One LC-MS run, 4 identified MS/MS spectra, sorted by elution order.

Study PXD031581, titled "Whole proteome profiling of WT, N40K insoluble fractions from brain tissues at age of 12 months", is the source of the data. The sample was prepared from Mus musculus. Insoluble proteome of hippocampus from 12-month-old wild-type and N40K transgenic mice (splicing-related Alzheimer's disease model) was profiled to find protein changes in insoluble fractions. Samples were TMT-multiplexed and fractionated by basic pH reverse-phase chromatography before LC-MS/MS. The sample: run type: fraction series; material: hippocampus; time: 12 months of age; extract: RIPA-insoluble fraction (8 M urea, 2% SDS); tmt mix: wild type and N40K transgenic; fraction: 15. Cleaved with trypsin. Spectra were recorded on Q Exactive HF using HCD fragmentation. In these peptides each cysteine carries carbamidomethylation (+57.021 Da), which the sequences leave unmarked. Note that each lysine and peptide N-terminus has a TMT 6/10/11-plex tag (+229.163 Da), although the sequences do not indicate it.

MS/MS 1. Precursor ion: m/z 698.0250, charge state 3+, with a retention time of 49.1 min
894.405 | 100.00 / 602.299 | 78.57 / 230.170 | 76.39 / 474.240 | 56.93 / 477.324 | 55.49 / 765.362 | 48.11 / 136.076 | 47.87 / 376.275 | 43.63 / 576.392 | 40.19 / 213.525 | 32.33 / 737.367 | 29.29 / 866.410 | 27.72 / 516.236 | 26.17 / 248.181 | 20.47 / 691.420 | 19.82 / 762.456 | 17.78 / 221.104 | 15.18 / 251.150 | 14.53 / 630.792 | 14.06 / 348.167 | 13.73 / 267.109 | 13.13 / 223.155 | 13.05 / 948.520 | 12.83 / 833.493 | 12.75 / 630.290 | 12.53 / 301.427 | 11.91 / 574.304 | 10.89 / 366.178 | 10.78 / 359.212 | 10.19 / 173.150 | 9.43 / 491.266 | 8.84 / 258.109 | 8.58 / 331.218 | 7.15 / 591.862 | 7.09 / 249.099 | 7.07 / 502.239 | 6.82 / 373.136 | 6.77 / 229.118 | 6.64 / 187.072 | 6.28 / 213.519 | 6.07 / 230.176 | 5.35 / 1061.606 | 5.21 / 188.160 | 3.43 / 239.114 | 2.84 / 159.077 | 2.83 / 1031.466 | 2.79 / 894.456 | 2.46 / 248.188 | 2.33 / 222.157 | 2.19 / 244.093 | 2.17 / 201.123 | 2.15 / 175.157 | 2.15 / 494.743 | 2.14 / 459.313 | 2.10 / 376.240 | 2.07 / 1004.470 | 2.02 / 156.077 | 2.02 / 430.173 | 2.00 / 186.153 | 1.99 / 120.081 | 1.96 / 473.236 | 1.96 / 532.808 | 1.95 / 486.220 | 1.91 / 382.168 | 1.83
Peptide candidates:
* EDQYEHLDAADVTK	very high, 99%
Modified residues: only the fixed ones; Explained intensity: 83%; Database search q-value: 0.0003; Protein match: Heat shock 70 kDa protein 4 (Hspa4, Q61316); Protein positions: 721-734; Measured neutral mass: 2091.053 Da
Fragment assignments:
894.405 | 100.00 (b5) / 602.299 | 78.57 (b3) / 230.170 | 76.39 (intact tag) / 474.240 | 56.93 (b2) / 477.324 | 55.49 (y2) / 765.362 | 48.11 (b4) / 136.076 | 47.87 (imm(Y)) / 376.275 | 43.63 (y1) / 576.392 | 40.19 (y3) / 213.525 | 32.33 (?) / 737.367 | 29.29 (a4) / 866.410 | 27.72 (a5) / 516.236 | 26.17 (b6 2+) / 248.181 | 20.47 (?) / 691.420 | 19.82 (y4) / 762.456 | 17.78 (y5) / 221.104 | 15.18 (?) / 251.150 | 14.53 (int(HL)) / 630.792 | 14.06 (b8 2+ M+1) / 348.167 | 13.73 (?) / 267.109 | 13.13 (int(EH)) / 223.155 | 13.05 (int(HL-CO)) / 948.520 | 12.83 (y7) / 833.493 | 12.75 (y6) / 630.290 | 12.53 (b8 2+) / 301.427 | 11.91 (?) / 574.304 | 10.89 (a3) / 366.178 | 10.78 (int(HLD)) / 359.212 | 10.19 (b1) / 173.150 | 9.43 (?) / 491.266 | 8.84 (?) / 258.109 | 8.58 (int(DAA)) / 331.218 | 7.15 (a1) / 591.862 | 7.09 (?) / 249.099 | 7.07 (int(EH-H2O)) / 502.239 | 6.82 (?) / 373.136 | 6.77 (int(DAAD)) / 229.118 | 6.64 (int(LD)) / 187.072 | 6.28 (int(DA)) / 213.519 | 6.07 (?) / 230.176 | 5.35 (?) / 1061.606 | 5.21 (y8) / 188.160 | 3.43 (?) / 239.114 | 2.84 (int(EH-CO)) / 159.077 | 2.83 (int(DA-CO)) / 1031.466 | 2.79 (b6) / 894.456 | 2.46 (?) / 248.188 | 2.33 (?) / 222.157 | 2.19 (?) / 244.093 | 2.17 (int(DQ)) / 201.123 | 2.15 (int(VT)) / 175.157 | 2.15 (?) / 494.743 | 2.14 (?) / 459.313 | 2.10 (y2-H2O) / 376.240 | 2.07 (?) / 1004.470 | 2.02 (?) / 156.077 | 2.02 (?) / 430.173 | 2.00 (int(YEH)) / 186.153 | 1.99 (?) / 120.081 | 1.96 (?) / 473.236 | 1.96 (?) / 532.808 | 1.95 (?) / 486.220 | 1.91 (?) / 382.168 | 1.83 (?)

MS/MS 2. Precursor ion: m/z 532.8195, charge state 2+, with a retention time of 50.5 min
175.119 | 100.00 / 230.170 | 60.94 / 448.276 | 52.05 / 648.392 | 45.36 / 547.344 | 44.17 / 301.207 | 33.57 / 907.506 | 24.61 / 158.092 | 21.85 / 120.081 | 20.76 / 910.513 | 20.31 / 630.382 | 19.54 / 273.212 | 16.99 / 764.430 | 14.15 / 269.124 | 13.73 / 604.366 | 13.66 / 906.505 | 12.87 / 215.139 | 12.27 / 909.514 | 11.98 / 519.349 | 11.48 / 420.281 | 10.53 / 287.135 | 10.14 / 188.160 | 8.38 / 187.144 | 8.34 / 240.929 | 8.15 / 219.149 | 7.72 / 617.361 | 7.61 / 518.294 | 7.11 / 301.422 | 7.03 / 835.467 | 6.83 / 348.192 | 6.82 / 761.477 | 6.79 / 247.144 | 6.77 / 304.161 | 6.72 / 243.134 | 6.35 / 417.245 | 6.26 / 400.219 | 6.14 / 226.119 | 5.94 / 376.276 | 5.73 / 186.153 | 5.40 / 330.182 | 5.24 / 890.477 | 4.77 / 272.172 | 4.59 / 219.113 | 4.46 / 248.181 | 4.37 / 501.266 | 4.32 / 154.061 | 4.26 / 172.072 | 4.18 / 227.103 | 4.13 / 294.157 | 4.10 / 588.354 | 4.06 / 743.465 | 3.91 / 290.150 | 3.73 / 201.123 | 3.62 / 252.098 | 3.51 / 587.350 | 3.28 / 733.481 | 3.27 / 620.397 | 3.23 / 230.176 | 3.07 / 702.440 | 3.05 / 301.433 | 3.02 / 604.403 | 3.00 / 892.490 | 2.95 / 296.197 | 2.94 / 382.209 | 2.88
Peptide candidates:
* AFVTLER	very high, 99%
Modified residues: only the fixed ones; Explained intensity: 73%; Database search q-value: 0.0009; Protein match: Teneurin-4 (Tenm4, Q3UHK6); Protein positions: 2534-2540; Measured neutral mass: 1063.624 Da
Fragment assignments:
175.119 | 100.00 (y1) / 230.170 | 60.94 (intact tag) / 448.276 | 52.05 (b2) / 648.392 | 45.36 (b4) / 547.344 | 44.17 (b3) / 301.207 | 33.57 (b1) / 907.506 | 24.61 (?) / 158.092 | 21.85 (y1-NH3) / 120.081 | 20.76 (imm(F)) / 910.513 | 20.31 (?) / 630.382 | 19.54 (b4-H2O) / 273.212 | 16.99 (a1) / 764.430 | 14.15 (y6) / 269.124 | 13.73 (?) / 604.366 | 13.66 (?) / 906.505 | 12.87 (?) / 215.139 | 12.27 (int(TL)) / 909.514 | 11.98 (?) / 519.349 | 11.48 (a3) / 420.281 | 10.53 (a2) / 287.135 | 10.14 (y2-NH3) / 188.160 | 8.38 (?) / 187.144 | 8.34 (int(TL-CO)) / 240.929 | 8.15 (?) / 219.149 | 7.72 (int(FV-CO)) / 617.361 | 7.61 (y5) / 518.294 | 7.11 (y4) / 301.422 | 7.03 (?) / 835.467 | 6.83 (?) / 348.192 | 6.82 (int(FVT)) / 761.477 | 6.79 (b5) / 247.144 | 6.77 (int(FV)) / 304.161 | 6.72 (y2) / 243.134 | 6.35 (int(LE)) / 417.245 | 6.26 (y3) / 400.219 | 6.14 (y3-NH3) / 226.119 | 5.94 (?) / 376.276 | 5.73 (?) / 186.153 | 5.40 (?) / 330.182 | 5.24 (int(FVT-H2O)) / 890.477 | 4.77 (?) / 272.172 | 4.59 (?) / 219.113 | 4.46 (?) / 248.181 | 4.37 (?) / 501.266 | 4.32 (y4-NH3) / 154.061 | 4.26 (?) / 172.072 | 4.18 (?) / 227.103 | 4.13 (?) / 294.157 | 4.10 (?) / 588.354 | 4.06 (?) / 743.465 | 3.91 (b5-H2O) / 290.150 | 3.73 (?) / 201.123 | 3.62 (int(VT)) / 252.098 | 3.51 (?) / 587.350 | 3.28 (?) / 733.481 | 3.27 (a5) / 620.397 | 3.23 (a4) / 230.176 | 3.07 (?) / 702.440 | 3.05 (?) / 301.433 | 3.02 (?) / 604.403 | 3.00 (?) / 892.490 | 2.95 (?) / 296.197 | 2.94 (?) / 382.209 | 2.88 (?)

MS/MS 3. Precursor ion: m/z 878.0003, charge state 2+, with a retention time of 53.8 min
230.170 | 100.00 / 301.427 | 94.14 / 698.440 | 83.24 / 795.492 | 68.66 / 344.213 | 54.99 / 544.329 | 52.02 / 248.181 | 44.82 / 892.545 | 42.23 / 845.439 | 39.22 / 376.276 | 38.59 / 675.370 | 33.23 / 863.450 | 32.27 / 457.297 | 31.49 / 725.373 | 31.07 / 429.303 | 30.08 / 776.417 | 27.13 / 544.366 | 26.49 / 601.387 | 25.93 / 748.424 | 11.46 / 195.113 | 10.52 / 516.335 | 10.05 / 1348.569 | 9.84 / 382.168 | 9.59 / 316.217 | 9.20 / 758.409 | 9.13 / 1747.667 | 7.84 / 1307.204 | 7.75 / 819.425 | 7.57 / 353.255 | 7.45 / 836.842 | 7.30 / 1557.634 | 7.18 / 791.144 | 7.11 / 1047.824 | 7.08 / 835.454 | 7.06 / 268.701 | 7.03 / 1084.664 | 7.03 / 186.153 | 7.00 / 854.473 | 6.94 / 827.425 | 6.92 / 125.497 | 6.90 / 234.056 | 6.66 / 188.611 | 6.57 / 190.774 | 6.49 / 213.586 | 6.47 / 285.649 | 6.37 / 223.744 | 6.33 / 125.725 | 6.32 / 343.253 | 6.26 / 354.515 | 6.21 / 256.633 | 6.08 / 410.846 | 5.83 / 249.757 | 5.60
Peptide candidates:
* NLSMTSPPPGPAK	very high, 99%
Modified residues: only the fixed ones; Explained intensity: 67%; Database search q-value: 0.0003; Protein match: Jouberin (Ahi1, Q8K3E5); Protein positions: 851-863; Measured neutral mass: 1753.986 Da
Fragment assignments:
230.170 | 100.00 (intact tag) / 301.427 | 94.14 (?) / 698.440 | 83.24 (y5) / 795.492 | 68.66 (y6) / 344.213 | 54.99 (b1) / 544.329 | 52.02 (b3) / 248.181 | 44.82 (?) / 892.545 | 42.23 (y7) / 845.439 | 39.22 (b6-H2O) / 376.276 | 38.59 (y1) / 675.370 | 33.23 (b4) / 863.450 | 32.27 (b6) / 457.297 | 31.49 (b2) / 725.373 | 31.07 (?) / 429.303 | 30.08 (a2) / 776.417 | 27.13 (b5) / 544.366 | 26.49 (y3) / 601.387 | 25.93 (y4) / 748.424 | 11.46 (a5) / 195.113 | 10.52 (int(PP)) / 516.335 | 10.05 (a3) / 1348.569 | 9.84 (?) / 382.168 | 9.59 (?) / 316.217 | 9.20 (a1) / 758.409 | 9.13 (b5-H2O) / 1747.667 | 7.84 (?) / 1307.204 | 7.75 (?) / 819.425 | 7.57 (?) / 353.255 | 7.45 (?) / 836.842 | 7.30 (?) / 1557.634 | 7.18 (?) / 791.144 | 7.11 (?) / 1047.824 | 7.08 (?) / 835.454 | 7.06 (a6) / 268.701 | 7.03 (?) / 1084.664 | 7.03 (?) / 186.153 | 7.00 (?) / 854.473 | 6.94 (?) / 827.425 | 6.92 (?) / 125.497 | 6.90 (?) / 234.056 | 6.66 (?) / 188.611 | 6.57 (?) / 190.774 | 6.49 (?) / 213.586 | 6.47 (?) / 285.649 | 6.37 (?) / 223.744 | 6.33 (?) / 125.725 | 6.32 (?) / 343.253 | 6.26 (?) / 354.515 | 6.21 (?) / 256.633 | 6.08 (?) / 410.846 | 5.83 (?) / 249.757 | 5.60 (?)

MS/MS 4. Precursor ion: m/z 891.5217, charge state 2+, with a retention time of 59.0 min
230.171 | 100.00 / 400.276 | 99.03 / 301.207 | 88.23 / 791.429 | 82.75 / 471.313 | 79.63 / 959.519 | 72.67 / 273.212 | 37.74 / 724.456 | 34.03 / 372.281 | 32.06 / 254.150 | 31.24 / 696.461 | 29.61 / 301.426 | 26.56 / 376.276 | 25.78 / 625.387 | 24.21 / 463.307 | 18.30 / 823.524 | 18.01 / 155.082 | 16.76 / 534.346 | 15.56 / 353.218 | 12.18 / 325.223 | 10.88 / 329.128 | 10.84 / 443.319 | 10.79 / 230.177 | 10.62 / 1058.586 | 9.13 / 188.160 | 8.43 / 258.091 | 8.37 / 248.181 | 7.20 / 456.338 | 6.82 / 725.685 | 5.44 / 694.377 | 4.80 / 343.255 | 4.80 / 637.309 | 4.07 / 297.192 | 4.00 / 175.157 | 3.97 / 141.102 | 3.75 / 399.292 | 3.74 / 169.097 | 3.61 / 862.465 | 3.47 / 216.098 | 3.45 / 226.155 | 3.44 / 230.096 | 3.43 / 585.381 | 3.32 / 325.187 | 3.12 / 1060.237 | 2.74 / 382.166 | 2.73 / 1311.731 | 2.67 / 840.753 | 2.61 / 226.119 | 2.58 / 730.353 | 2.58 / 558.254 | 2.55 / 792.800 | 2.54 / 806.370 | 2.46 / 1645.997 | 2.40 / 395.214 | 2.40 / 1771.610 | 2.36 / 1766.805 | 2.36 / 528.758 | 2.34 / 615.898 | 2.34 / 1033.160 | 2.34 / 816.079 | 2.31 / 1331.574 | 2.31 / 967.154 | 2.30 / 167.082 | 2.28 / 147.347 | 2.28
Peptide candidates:
* AVAPGVVPAPCASK	very high, 99%
Modified residues: only the fixed ones; Explained intensity: 85%; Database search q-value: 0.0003; Protein match: Copine-7 (Cpne7, Q0VE82); Protein positions: 8-21; Measured neutral mass: 1781.029 Da
Fragment assignments:
230.171 | 100.00 (intact tag) / 400.276 | 99.03 (b2) / 301.207 | 88.23 (b1) / 791.429 | 82.75 (y5) / 471.313 | 79.63 (b3) / 959.519 | 72.67 (y7) / 273.212 | 37.74 (a1) / 724.456 | 34.03 (b6) / 372.281 | 32.06 (a2) / 254.150 | 31.24 (int(PGV)) / 696.461 | 29.61 (a6) / 301.426 | 26.56 (?) / 376.276 | 25.78 (y1) / 625.387 | 24.21 (b5) / 463.307 | 18.30 (y2) / 823.524 | 18.01 (b7) / 155.082 | 16.76 (int(PG)) / 534.346 | 15.56 (y3) / 353.218 | 12.18 (int(PGVV)) / 325.223 | 10.88 (?) / 329.128 | 10.84 (int(APC)) / 443.319 | 10.79 (a3) / 230.177 | 10.62 (?) / 1058.586 | 9.13 (y8) / 188.160 | 8.43 (?) / 258.091 | 8.37 (int(PC)) / 248.181 | 7.20 (?) / 456.338 | 6.82 (?) / 725.685 | 5.44 (?) / 694.377 | 4.80 (y4) / 343.255 | 4.80 (?) / 637.309 | 4.07 (?) / 297.192 | 4.00 (?) / 175.157 | 3.97 (?) / 141.102 | 3.75 (int(AP-CO)) / 399.292 | 3.74 (?) / 169.097 | 3.61 (int(AP)) / 862.465 | 3.47 (y6) / 216.098 | 3.45 (?) / 226.155 | 3.44 (?) / 230.096 | 3.43 (int(PC-CO)) / 585.381 | 3.32 (?) / 325.187 | 3.12 (int(VAPG)) / 1060.237 | 2.74 (?) / 382.166 | 2.73 (?) / 1311.731 | 2.67 (y11) / 840.753 | 2.61 (?) / 226.119 | 2.58 (int(APG)) / 730.353 | 2.58 (?) / 558.254 | 2.55 (?) / 792.800 | 2.54 (?) / 806.370 | 2.46 (?) / 1645.997 | 2.40 (?) / 395.214 | 2.40 (?) / 1771.610 | 2.36 (?) / 1766.805 | 2.36 (?) / 528.758 | 2.34 (?) / 615.898 | 2.34 (?) / 1033.160 | 2.34 (?) / 816.079 | 2.31 (?) / 1331.574 | 2.31 (?) / 967.154 | 2.30 (?) / 167.082 | 2.28 (?) / 147.347 | 2.28 (?)